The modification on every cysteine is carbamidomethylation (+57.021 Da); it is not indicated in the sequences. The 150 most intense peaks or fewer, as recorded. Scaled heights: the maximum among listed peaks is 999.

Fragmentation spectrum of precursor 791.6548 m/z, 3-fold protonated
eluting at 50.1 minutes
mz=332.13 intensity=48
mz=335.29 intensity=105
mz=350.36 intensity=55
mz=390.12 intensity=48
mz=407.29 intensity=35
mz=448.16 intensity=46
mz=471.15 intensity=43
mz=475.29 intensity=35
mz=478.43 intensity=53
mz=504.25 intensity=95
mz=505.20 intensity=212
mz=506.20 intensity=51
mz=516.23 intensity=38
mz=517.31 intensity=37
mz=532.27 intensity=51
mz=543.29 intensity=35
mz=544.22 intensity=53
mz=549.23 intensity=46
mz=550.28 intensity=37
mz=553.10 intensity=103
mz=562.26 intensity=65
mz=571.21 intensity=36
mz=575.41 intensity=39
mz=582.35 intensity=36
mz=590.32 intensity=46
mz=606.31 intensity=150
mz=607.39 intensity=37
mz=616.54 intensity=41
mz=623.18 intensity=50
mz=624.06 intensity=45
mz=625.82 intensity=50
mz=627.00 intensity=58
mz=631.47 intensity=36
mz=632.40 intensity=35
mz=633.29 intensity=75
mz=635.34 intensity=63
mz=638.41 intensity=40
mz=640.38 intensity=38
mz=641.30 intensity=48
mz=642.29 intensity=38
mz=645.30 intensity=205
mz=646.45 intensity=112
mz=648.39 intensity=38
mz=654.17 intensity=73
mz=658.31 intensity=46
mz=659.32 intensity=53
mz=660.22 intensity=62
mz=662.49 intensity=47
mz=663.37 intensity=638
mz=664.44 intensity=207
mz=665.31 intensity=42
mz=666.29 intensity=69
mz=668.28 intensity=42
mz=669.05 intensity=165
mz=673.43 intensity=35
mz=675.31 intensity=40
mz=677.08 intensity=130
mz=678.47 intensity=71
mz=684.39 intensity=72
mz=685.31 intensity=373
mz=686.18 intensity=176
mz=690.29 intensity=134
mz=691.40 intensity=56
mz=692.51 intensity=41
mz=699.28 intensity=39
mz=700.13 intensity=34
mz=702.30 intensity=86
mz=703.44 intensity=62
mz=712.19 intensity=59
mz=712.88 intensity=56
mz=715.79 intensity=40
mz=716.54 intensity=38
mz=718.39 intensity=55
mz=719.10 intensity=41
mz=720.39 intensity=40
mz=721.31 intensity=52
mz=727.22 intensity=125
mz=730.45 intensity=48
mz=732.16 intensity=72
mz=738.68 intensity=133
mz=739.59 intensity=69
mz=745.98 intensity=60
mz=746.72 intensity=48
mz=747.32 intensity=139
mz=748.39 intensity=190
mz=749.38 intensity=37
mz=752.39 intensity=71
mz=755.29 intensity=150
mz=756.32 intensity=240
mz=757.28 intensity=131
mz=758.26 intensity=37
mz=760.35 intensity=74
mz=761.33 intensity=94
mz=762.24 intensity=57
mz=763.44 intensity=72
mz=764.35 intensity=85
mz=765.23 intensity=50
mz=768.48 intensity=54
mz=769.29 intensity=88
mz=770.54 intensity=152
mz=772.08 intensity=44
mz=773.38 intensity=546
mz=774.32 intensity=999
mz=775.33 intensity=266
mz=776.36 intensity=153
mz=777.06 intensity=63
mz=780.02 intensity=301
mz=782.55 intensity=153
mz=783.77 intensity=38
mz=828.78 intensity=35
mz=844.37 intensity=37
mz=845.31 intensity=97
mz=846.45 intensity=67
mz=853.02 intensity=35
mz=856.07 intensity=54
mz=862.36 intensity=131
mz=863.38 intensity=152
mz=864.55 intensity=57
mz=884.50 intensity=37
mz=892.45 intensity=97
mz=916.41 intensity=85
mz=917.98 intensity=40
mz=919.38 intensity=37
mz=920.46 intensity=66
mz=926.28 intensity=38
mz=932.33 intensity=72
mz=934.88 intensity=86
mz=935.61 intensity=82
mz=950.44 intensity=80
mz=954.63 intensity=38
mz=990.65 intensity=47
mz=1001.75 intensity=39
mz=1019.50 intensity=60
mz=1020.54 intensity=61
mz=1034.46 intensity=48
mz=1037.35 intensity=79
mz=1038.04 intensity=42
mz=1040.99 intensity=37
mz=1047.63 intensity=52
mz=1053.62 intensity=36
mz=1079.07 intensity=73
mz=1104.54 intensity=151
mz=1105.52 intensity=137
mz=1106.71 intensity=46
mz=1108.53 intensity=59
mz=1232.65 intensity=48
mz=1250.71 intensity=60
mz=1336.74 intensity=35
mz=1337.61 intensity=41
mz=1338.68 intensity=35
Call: CDTSNNVAGDACASSAEGTGLCR
Confidence: almost certain
PTMs: only the fixed ones; Mass error: -0.1 ppm; Intensity explained: 34%; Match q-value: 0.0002; Protein: Lipoprotein (MXAN_3274, Q1D7A0); Location: 71-93; Taxon: Myxococcus xanthus; Observed mass: 2371.943 Da; Stretches of unproven order: C1-A8, A16-E17, C22-R23
Labelled peaks: 335.29 y2, 448.16 y3, 505.20 y4, 606.31 y5, 663.37 y6, 863.38 y8, 950.44 y9, 1108.53 y11, 862.36 b8, 919.38 b9, 1034.46 b10, 553.10 b11++, 669.05 b13++, 934.88 b19++, 645.30 y6-H2O, 773.38 b7-H2O, 774.32 b7-NH3, 844.37 b8-H2O, 782.55 b16-H2O++, 845.31 b8-NH3 or y8-H2O, 506.20 y4 isotope, 607.39 y5 isotope, 646.45 y6-H2O isotope, 664.44 y6 isotope, 864.55 y8 isotope

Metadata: Organism: Myxococcus xanthus DK 1622. Conditions of this sample: strain: DK1622; material: colony cells from interaction zone; medium: CTT agar (1.5%); pairing: wild type with wild type (non-boundary); genotype: wild type. Peptides were produced with trypsin as the protease. Measured on LTQ Orbitrap Velos (CID). The fragment scans are low resolution (about ±0.5 m/z).